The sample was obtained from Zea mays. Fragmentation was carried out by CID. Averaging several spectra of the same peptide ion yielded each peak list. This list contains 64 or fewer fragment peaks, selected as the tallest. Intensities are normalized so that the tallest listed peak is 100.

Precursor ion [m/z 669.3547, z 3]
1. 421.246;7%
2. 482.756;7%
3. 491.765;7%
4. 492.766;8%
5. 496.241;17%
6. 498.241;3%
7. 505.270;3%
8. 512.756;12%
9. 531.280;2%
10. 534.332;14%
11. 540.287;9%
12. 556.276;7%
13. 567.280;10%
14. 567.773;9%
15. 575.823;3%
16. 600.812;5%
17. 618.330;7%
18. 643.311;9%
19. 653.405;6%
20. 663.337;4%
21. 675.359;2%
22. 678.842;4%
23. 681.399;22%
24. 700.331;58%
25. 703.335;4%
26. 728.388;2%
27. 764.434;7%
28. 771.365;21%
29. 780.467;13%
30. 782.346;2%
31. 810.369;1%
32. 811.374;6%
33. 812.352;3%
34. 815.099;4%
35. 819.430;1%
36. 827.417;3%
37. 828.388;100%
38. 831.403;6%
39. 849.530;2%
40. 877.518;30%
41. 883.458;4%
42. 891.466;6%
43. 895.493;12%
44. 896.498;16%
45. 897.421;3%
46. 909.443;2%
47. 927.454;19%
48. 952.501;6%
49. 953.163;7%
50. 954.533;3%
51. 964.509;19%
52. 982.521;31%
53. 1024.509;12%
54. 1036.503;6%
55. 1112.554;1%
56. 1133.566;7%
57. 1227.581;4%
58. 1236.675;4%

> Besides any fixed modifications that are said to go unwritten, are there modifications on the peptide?
None to report.

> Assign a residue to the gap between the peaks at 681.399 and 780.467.
The gap comes to 99.068. The residue that fits is valine (V), residue mass 99.068.

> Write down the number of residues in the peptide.
Its length is 19 residues.

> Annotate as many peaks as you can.
496.241 y4 | 643.311 y5 +F | 700.331 y6 +G | 771.365 y7 +A | 828.388 y8 +G | 927.454 y9 +V | 1024.509 y10 +P | 512.756 y10^2+ | 556.276 y11^2+ +S | 421.246 b4 | 534.332 b5 +L | 681.399 b6 +F | 780.467 b7 +V | 895.493 b8 +D | 982.521 b9 +S | 491.765 b9^2+ | 540.287 b10^2+ +P | 618.330 b12^2+ +VG | 810.369 y8-H2O | 909.443 y9-H2O | 964.509 b9-H2O | 482.756 b9-H2O^2+ | 531.280 b10-H2O^2+ | 653.405 a6 | 954.533 a9

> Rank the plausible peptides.
VAHILFVDSPVGAGFSFSR 99%

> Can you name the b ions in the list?
b4, b5, b6, b7, b8, b9, b10 and b12.

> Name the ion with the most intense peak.
The peak at m/z 828.388 belongs to y8, i.e. the last 8 residues (GAGFSFSR), charge 1+.

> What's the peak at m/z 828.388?
Peak at m/z 828.388, assigned y8: the last 8 residues (GAGFSFSR), charge 1+.

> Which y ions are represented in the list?
y4, y5, y6, y7, y8, y9, y10 and y11.